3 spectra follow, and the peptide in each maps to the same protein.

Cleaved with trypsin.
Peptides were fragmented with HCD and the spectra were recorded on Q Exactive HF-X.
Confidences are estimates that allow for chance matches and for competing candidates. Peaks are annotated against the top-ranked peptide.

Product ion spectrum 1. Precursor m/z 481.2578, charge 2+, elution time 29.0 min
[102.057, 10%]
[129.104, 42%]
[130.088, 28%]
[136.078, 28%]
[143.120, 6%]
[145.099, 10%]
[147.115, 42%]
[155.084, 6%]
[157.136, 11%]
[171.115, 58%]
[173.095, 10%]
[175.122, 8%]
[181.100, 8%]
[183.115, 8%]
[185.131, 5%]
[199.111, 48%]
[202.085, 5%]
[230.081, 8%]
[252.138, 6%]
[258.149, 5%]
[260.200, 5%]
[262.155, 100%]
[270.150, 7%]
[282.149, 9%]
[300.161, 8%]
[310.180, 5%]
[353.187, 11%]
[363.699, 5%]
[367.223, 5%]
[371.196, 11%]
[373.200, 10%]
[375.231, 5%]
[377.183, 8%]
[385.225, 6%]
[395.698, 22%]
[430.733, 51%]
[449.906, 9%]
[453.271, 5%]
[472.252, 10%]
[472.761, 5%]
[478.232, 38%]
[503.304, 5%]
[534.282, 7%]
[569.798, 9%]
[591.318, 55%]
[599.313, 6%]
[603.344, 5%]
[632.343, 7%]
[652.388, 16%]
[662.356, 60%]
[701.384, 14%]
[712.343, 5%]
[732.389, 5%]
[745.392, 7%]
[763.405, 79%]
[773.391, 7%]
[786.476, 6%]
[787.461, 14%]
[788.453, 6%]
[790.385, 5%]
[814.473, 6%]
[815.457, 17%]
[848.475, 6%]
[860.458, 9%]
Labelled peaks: 175.122 (y1 +R); 262.155 (y2 +S); 377.183 (y3 +D); 478.232 (y4 +T); 591.318 (y5 +L); 662.356 (y6 +A); 763.405 (y7 +T); 860.458 (y8 +P); 430.733 (y8++); 199.111 (b2 +TP); 300.161 (b3 +T); 371.196 (b4 +A); 745.392 (y7-H2O); 373.200 (y7-H2O++); 181.100 (b2-H2O); 282.149 (b3-H2O); 353.187 (b4-H2O); 171.115 (a2); 472.252 (parent-H2O++); 145.099 (int(TA-CO)); 155.084 (int(TA-H2O)); 157.136 (int(AL-CO)); 173.095 (int(TA)); 185.131 (int(AL)); 252.138 (int(PTA-H2O)); 270.150 (int(PTA)); 599.313 (int(PTALTD))
Best match: TPTALTDSR [very strong]

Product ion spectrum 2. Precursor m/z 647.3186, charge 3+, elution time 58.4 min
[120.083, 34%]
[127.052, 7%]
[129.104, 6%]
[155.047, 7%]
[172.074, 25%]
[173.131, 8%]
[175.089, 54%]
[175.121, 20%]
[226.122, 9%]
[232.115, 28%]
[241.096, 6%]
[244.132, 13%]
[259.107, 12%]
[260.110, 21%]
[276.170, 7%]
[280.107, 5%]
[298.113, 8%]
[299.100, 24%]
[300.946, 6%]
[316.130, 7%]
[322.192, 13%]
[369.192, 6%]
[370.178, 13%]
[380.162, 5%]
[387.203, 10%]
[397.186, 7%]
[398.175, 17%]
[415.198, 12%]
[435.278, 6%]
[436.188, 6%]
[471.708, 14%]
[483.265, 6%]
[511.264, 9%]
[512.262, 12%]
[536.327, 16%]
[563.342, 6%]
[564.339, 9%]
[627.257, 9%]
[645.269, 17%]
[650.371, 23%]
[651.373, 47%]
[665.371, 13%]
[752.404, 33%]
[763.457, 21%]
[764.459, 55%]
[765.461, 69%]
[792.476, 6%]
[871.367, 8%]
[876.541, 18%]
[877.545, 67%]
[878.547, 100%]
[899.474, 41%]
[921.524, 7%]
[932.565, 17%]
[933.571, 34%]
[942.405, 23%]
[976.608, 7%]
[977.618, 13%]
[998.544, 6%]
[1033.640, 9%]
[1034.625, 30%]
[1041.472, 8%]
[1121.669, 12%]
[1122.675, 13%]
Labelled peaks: 175.121 (y1 +R); 276.170 (y2 +T); 536.327 (y4 +FL); 665.371 (y5 +E); 752.404 (y6 +S); 899.474 (y7 +F); 998.544 (y8 +V); 645.269 (b6); 871.367 (b8 +PE); 436.188 (b8++); 942.405 (b9 +A); 471.708 (b9++); 1041.472 (b10 +V); 627.257 (b6-H2O); 120.083 (immonium F)
Best match: EGHYSAPEAVFSEFLTR [very strong]
Another precursor seems to contribute: GNSGVILSQIFR (2+, m/z 645.87): 172.074 (b2); 259.107 (b3); 316.130 (b4); 322.192 (y2); 415.198 (b5); 435.278 (y3); 650.371 (y5); 763.457 (y6); 876.541 (y7)

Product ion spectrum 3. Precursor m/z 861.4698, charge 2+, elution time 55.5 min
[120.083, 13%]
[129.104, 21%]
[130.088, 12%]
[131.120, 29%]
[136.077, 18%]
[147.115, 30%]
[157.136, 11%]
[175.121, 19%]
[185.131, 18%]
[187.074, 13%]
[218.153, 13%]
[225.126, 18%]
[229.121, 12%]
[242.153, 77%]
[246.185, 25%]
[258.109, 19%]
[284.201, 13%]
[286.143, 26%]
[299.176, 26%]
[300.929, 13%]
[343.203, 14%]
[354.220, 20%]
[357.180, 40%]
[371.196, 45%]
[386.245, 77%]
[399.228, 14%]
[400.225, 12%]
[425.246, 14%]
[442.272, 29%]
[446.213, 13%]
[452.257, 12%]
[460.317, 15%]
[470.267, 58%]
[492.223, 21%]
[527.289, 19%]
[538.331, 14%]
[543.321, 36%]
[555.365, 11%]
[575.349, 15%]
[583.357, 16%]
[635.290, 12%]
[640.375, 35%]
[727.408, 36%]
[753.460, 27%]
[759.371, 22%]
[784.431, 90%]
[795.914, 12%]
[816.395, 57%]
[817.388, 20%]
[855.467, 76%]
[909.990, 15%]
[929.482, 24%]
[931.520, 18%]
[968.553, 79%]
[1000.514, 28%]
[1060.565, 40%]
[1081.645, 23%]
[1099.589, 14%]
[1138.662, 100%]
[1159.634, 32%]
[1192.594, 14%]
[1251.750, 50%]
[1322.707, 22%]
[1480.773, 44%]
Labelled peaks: 147.115 (y1 +K); 246.185 (y2 +V); 460.317 (y4 +TI); 575.349 (y5 +D); 931.520 (y8 +NEI); 1060.565 (y9 +E); 1159.634 (y10 +V); 1322.707 (y11 +Y); 1480.773 (y13 +GT); 242.153 (b2 +IQ); 299.176 (b3 +G); 400.225 (b4 +T); 129.104 (y1-H2O); 130.088 (y1-NH3); 795.914 (y14-H2O++); 225.126 (b2-NH3); 357.180 (int(NEI)); 136.077 (immonium Y)
Best match: IQGTYVENEIDTIVK [strong]
Another precursor seems to contribute: LAGEVIGIIAGPSPAEVK (2+, m/z 861.01): 185.131 (b2); 371.196 (b4); 470.267 (b5); 543.321 (y5); 583.357 (b6); 640.375 (b7); 727.408 (y7); 753.460 (b8); 784.431 (y8); 855.467 (y9); 968.553 (y10); 1081.645 (y11); 1138.662 (y12); 1251.750 (y13)

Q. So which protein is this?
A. DNA translocase FtsK (RAK27_15675, A0AAW9K661, Carnobacterium maltaromaticum).

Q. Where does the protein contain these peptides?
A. EGHYSAPEAVFSEFLTR (55-71), TPTALTDSR (115-123), IQGTYVENEIDTIVK (801-815).

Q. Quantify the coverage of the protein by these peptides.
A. Coverage = 41/911 residues = 5%.